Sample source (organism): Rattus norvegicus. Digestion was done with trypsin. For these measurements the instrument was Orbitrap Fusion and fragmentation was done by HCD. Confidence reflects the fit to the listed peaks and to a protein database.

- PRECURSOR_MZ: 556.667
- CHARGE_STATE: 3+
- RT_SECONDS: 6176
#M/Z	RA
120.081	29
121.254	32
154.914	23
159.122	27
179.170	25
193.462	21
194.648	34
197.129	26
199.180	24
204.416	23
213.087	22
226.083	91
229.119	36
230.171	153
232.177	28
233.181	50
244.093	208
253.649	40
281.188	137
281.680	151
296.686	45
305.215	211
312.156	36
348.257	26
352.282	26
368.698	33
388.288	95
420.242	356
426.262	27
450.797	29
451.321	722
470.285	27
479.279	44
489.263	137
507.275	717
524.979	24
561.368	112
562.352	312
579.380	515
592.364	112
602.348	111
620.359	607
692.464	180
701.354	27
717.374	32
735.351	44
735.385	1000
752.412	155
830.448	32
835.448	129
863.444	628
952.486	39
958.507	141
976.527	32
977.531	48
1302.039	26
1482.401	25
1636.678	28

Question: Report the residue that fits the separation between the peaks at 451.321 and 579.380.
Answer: The separation is 128.059, consistent with glutamine (Q) at residue mass 128.059.

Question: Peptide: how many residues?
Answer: 9 amino acid residues.

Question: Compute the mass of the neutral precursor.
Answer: Neutral mass: 1666.979 Da; formula: (m/z − 1.00728) × 3.

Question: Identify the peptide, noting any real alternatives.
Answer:
  [TMTpro]-DSLDQLLQK[TMTpro] | almost certain

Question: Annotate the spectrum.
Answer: {"735.385": "b4", "451.321": "y1", "507.275": "b2", "863.444": "b5", "620.359": "b3", "579.380": "y2", "420.242": "b1", "562.352": "y2-NH3", "305.215": "tag ion", "244.093": "internal DQ", "692.464": "y3", "281.680": "y2-NH3^2+", "489.263": "b2-H2O", "835.448": "a5", "561.368": "y2-H2O", "592.364": "a3", "602.348": "b3-H2O", "479.279": "a2", "229.119": "internal LD", "976.527": "b6", "717.374": "b4-H2O"}

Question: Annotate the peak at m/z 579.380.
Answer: The signal at m/z 579.380 corresponds to y2, namely the last 2 residues (QK), charge 1+.

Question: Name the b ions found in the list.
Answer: b1, b2, b3, b4, b5 and b6.

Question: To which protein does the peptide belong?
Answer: Zinc finger ZZ-type and EF-hand domain containing 1 (Zzef1, D3ZG78), residues 221 to 229 (other genes whose proteins hold it: 1).